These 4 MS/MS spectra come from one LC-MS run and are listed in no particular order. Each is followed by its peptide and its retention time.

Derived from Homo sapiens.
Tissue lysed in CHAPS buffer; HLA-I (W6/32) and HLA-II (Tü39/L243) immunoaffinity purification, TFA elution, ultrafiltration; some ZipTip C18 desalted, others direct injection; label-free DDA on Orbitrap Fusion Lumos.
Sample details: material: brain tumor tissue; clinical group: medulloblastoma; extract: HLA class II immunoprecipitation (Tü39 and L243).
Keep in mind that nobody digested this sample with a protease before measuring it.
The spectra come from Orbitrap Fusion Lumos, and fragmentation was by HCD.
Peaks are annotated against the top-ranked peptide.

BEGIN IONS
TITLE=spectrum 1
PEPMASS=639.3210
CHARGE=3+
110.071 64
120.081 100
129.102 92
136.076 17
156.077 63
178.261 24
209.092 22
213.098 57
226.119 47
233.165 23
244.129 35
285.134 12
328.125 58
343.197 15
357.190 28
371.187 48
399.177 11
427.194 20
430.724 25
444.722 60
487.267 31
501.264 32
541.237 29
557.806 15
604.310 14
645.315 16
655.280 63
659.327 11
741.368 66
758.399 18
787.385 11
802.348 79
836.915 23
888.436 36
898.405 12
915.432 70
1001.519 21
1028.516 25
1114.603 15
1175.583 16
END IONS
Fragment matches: immonium H at 110.071, immonium F at 120.081, y1 at 156.077, y2 at 213.098, b2-H2O at 226.119, b2 at 244.129, internal-FH at 285.134, y3 at 328.125, b3 at 343.197, b6++ at 371.187, internal-NFH at 399.177, y4 at 427.194, b7++ at 444.722, b8++ at 501.264, y5 at 541.237, b9++ at 557.806, b5 at 604.310, y6 at 655.280, b6 at 741.368, y13++ at 787.385, y7 at 802.348, y14++ at 836.915, b7 at 888.436, y8-NH3 at 898.405, y8 at 915.432, b8 at 1001.519, y9 at 1028.516, b9 at 1114.603, y10 at 1175.583
Peptide: DKVNFHFILFNNVDGH (prob. 99%)
RT (min): 69.3

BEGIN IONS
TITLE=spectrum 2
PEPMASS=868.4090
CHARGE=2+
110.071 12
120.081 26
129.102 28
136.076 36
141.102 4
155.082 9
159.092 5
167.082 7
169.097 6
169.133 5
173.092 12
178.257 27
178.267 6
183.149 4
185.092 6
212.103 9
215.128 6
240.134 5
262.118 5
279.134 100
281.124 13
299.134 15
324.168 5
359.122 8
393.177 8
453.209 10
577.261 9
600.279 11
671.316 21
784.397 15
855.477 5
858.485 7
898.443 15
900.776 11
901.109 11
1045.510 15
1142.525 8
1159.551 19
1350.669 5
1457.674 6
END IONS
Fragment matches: immonium H at 110.071, immonium F at 120.081, immonium Y at 136.076, internal-PS-H2O at 167.082, b2-H2O at 169.097, internal-PS at 185.092, internal-NP at 212.103, internal-NF at 262.118, y2 at 279.134, internal-NPS-H2O at 281.124, internal-NPS at 299.134, b3 at 324.168, y3 at 393.177, b4 at 453.209, y5 at 577.261, b5 at 600.279, b6 at 671.316, b7 at 784.397, b8 at 898.443, b9 at 1045.510, b10-NH3 at 1142.525, b10 at 1159.551, b13 at 1457.674
Peptide: VSHEFALNFNPSNPY (prob. 99%)
RT (min): 68.0

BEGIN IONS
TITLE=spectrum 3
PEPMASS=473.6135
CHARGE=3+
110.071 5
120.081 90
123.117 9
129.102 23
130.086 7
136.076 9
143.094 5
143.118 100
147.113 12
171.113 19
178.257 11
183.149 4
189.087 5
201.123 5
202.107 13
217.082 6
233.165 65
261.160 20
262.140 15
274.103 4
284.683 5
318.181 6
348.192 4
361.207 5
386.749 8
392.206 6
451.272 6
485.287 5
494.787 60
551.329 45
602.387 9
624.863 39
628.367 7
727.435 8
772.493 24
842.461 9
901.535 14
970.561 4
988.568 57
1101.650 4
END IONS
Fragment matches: immonium F at 120.081, y1-H2O at 129.102, y1-NH3 at 130.086, a2 at 143.118, y1 at 147.113, b2 at 171.113, internal-SE-CO at 189.087, internal-LS at 201.123, internal-SE at 217.082, internal-LF-CO at 233.165, internal-LF at 261.160, y2 at 262.140, internal-SEG at 274.103, b3 at 318.181, internal-FLS at 348.192, y3 at 361.207, y7++ at 386.749, y8++ at 451.272, y9++ at 494.787, y10++ at 551.329, y5 at 602.387, y11++ at 624.863, y7 at 772.493, y8 at 901.535, y9-H2O at 970.561, y9 at 988.568, y10 at 1101.650
Peptide: GLFLSEGLKLVDK (prob. 99%)
RT (min): 67.4

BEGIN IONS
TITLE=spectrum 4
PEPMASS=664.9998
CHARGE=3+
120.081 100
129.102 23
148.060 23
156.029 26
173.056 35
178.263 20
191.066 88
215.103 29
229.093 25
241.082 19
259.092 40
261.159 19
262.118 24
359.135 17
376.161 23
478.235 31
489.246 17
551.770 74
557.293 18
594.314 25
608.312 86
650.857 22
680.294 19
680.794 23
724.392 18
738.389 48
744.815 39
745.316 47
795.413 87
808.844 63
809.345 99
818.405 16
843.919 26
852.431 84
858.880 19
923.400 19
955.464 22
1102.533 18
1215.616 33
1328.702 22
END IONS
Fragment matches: immonium F at 120.081, y2-H2O at 173.056, y2 at 191.066, b2 at 215.103, internal-NN at 229.093, internal-FI at 261.159, internal-NF at 262.118, internal-FNN at 376.161, b8++ at 478.235, internal-LFNN at 489.246, b9++ at 551.770, b5 at 557.293, b10++ at 608.312, b12++ at 738.389, b13++ at 795.413, b7 at 818.405, b14-NH3++ at 843.919, b14++ at 852.431, b8 at 955.464, b9 at 1102.533, b10 at 1215.616, b11 at 1328.702
Peptide: VDDKVNFHFILFNNVDG (prob. 99%)
RT (min): 78.1